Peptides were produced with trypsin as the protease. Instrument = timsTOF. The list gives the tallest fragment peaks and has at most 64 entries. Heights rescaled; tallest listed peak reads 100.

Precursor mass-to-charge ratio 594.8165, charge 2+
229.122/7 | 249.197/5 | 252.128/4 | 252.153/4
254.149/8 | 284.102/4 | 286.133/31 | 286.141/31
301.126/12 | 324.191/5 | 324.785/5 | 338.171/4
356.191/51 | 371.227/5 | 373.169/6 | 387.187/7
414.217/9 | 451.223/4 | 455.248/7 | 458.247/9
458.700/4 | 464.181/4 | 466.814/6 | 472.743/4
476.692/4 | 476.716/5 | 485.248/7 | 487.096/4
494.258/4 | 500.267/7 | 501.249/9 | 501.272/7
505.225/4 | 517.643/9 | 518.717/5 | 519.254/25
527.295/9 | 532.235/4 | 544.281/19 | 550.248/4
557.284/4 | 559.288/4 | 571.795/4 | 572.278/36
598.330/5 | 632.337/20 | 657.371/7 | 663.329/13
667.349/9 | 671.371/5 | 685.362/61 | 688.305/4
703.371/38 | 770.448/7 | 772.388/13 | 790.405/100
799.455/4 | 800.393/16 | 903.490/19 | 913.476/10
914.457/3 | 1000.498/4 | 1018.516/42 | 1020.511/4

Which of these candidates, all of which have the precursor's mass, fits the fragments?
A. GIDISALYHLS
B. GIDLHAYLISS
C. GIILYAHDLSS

Answer: A
In terms of matched b and y ions, the counts are 9 for A, 4 for B and 1 for C.

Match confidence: 0.99
Interpreted peaks: 356.191 is y3 | 519.254 is y4 | 632.337 is y5 | 703.371 is y6 | 790.405 is y7 | 903.490 is y8 | 1018.516 is y9 | 286.141 is b3 | 557.284 is b6 | 685.362 is y6-18 | 772.388 is y7-18 | 1000.498 is y9-18 | 301.126 is int(YH) | 387.187 is int(DISA) | 485.248 is int(ALYH) | 527.295 is int(LYHL)